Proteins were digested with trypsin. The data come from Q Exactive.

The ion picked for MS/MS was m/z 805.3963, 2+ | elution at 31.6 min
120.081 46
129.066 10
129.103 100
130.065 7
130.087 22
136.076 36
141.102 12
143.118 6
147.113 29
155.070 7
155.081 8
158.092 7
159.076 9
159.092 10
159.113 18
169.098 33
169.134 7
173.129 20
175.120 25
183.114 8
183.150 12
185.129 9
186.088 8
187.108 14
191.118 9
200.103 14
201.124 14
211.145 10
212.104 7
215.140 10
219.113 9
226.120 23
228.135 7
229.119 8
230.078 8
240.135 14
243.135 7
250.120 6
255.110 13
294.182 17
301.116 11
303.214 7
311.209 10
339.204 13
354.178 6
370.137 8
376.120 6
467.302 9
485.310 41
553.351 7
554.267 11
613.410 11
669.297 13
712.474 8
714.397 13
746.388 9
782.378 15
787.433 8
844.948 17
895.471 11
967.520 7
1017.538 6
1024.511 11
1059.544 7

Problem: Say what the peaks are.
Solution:
147.113	y1
294.182	y2
554.267	y4
669.297	y5
782.378	y6
895.471	y7
1024.511	y8
187.108	b2
129.103	y1-H2O
130.087	y1-NH3
169.098	b2-H2O
240.135	b3-H2O
354.178	b5-H2O
159.113	a2
186.088	internal-AGG
230.078	internal-GGD
301.116	internal-AGGD
376.120	internal-DME
120.081	Imm-F

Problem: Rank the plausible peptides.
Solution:
  VSAGGDVEIIDMEFK | 0.99

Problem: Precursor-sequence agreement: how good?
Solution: The error is +4.7 ppm, given a calculated m/z of 805.3925.